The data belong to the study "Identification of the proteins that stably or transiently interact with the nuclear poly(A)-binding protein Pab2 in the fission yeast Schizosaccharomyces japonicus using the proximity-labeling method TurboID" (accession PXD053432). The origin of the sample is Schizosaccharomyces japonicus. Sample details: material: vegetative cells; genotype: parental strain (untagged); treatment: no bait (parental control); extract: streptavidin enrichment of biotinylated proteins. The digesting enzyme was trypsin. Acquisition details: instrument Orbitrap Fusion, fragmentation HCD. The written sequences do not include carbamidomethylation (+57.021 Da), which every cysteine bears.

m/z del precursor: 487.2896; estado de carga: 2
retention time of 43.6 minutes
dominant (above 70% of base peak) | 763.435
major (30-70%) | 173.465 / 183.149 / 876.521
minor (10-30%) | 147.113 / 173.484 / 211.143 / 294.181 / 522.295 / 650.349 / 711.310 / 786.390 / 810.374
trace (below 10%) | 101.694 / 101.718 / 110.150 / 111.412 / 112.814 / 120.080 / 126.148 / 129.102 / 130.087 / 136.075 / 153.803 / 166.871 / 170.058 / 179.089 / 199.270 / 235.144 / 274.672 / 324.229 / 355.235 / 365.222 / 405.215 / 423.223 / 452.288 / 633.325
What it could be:
  PLLQVEFK - 0.99
Modifications: none | Formula: C47H76N10O12 | Calculated monoisotopic mass: 972.5644 Da | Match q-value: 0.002 | Measured neutral mass: 972.565 Da
Ions assigned:
120.08: F immonium
129.10: y1-H2O
130.09: y1-NH3
147.11: y1
183.15: a2
211.14: b2
294.18: y2
324.23: b3
355.24: int LLQ
405.22: y3-H2O
423.22: y3
452.29: b4
522.30: y4
633.33: y5-NH3
650.35: y5
763.44: y6
876.52: y7